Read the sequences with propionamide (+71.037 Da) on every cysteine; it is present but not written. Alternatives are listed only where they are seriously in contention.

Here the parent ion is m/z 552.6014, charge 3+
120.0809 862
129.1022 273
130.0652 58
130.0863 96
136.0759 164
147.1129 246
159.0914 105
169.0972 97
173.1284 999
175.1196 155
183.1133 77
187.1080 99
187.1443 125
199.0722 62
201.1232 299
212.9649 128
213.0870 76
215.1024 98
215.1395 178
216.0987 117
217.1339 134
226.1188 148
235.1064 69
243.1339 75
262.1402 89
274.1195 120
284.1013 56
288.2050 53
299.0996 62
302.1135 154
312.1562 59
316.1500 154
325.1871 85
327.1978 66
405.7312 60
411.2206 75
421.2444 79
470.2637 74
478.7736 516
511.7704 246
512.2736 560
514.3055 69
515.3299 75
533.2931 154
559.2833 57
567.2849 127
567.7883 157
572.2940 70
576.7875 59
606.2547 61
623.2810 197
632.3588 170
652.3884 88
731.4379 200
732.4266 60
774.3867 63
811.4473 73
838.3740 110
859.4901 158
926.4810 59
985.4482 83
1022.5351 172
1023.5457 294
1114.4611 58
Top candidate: VDTILEFSQNM[Oxidation]NTK - 0.90
Molecular formula: C70H114N18O26S
Monoisotopic mass: 1654.7872 Da
Bonds covered: 6 of 13
Measured neutral mass: 1654.782 Da
Order not shown by the fragments: V1-D2, I4-E6, S8-Q9, N10-T13
Peak identities:
120.0809 862 imm. F
129.1022 273 y1-H2O
130.0652 58 unassigned
130.0863 96 y1-NH3
136.0759 164 unassigned
147.1129 246 y1
159.0914 105 unassigned
169.0972 97 unassigned
173.1284 999 unassigned
175.1196 155 unassigned
183.1133 77 unassigned
187.1080 99 a2
187.1443 125 unassigned
199.0722 62 unassigned
201.1232 299 unassigned
212.9649 128 unassigned
213.0870 76 unassigned
215.1024 98 b2
215.1395 178 unassigned
216.0987 117 unassigned
217.1339 134 unassigned
226.1188 148 unassigned
235.1064 69 unassigned
243.1339 75 unassigned
262.1402 89 unassigned
274.1195 120 unassigned
284.1013 56 unassigned
288.2050 53 unassigned
299.0996 62 unassigned
302.1135 154 unassigned
312.1562 59 unassigned
316.1500 154 b3
325.1871 85 unassigned
327.1978 66 unassigned
405.7312 60 unassigned
411.2206 75 b4-H2O
421.2444 79 unassigned
470.2637 74 unassigned
478.7736 516 unassigned
511.7704 246 unassigned
512.2736 560 unassigned
514.3055 69 unassigned
515.3299 75 unassigned
533.2931 154 unassigned
559.2833 57 y5-CH4SO
567.2849 127 unassigned
567.7883 157 unassigned
572.2940 70 unassigned
576.7875 59 unassigned
606.2547 61 y5-NH3
623.2810 197 y5
632.3588 170 unassigned
652.3884 88 unassigned
731.4379 200 unassigned
732.4266 60 unassigned
774.3867 63 unassigned
811.4473 73 unassigned
838.3740 110 y7
859.4901 158 unassigned
926.4810 59 unassigned
985.4482 83 y8
1022.5351 172 unassigned
1023.5457 294 unassigned
1114.4611 58 unassigned

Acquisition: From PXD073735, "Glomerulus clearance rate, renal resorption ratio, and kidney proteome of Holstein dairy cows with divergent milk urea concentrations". The biological source of the sample is Bos taurus. Proteins were proteolysed with trypsin. Instrument of acquisition: Q Exactive HF.